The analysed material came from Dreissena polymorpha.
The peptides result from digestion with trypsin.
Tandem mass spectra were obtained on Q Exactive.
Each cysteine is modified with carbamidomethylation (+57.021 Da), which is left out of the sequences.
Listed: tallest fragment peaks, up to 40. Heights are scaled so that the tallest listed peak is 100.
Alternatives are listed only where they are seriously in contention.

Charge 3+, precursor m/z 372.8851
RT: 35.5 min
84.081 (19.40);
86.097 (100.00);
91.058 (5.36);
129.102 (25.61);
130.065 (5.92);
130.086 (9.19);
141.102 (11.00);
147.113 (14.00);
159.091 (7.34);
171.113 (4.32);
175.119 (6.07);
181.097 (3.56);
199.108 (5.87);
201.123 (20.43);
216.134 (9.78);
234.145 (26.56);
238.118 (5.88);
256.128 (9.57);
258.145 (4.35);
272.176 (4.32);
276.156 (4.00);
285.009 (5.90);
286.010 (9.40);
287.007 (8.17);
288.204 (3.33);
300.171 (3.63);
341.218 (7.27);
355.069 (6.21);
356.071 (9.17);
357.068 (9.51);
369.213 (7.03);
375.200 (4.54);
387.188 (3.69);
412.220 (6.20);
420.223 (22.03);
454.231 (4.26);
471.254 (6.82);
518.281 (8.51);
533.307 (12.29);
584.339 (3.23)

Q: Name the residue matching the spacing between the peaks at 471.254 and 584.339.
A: The residue mass of leucine or isoleucine (L/I) is 113.084, which matches the gap of 113.085.

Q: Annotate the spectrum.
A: y1 +K 147.11 | y2 +S 234.15 | y3 +W 420.22 | y4 +I 533.31 | b2 +SK 216.13 | b5 +PTG 471.25 | b6 +I 584.34 | y1-H2O 129.10 | y1-NH3 130.09 | b2-NH3 199.11 | b5-NH3 454.23 | GI internal 171.11 | PTG-H2O internal 238.12 | PTG internal 256.13 | IW-CO internal 272.18 | IW internal 300.17 | PTGI internal 369.21 | immonium K-NH3 84.08 | immonium L/I 86.10 | immonium W 159.09

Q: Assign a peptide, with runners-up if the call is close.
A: SKPTGIIWSK (99%)